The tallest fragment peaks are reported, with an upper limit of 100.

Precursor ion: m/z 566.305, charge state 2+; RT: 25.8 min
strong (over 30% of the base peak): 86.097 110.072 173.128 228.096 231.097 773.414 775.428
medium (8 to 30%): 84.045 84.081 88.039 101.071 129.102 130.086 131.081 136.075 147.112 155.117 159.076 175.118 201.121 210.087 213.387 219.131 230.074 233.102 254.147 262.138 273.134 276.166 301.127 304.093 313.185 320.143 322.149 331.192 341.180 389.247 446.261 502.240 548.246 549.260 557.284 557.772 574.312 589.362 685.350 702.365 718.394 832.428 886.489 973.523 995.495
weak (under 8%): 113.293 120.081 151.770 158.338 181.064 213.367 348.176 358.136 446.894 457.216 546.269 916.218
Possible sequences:
  ASSIAQQAIDK (confidence 0.50)
  ASSIAQQALDK (confidence 0.50)
These differ only by I and L, which have the same mass.
Observed mass: 1130.595 Da
Peak identities (top candidate): 84.045 = Imm-Q-17 | 84.081 = Imm-K-17 | 86.097 = Imm-L/I | 88.039 = Imm-D | 101.071 = Imm-Q | 129.102 = y1-18 | 130.086 = y1-17 | 131.081 = a2 | 147.112 = y1 | 159.076 = b2 | 228.096 = b3-18 | 262.138 = y2 | 313.185 = int. IAQ | 341.180 = b4-18 | 446.261 = y4 | 557.284 = y5-17 | 574.312 = y5 | 685.350 = y6-17 | 702.365 = y6 | 773.414 = y7 | 886.489 = y8 | 973.523 = y9

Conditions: Origin (species): Maribacter sp. MAR_2009_72. The sample: strain: MAR_2009_72 (DSM 29384); material: cells; medium: HaHa_100V with 0.3 g/L casamino acids; treatment: galactose; dose: 2 g/L; time: harvest at OD600 0.25. Digestion was done with trypsin. Fragmentation: HCD; instrument: Q Exactive HF.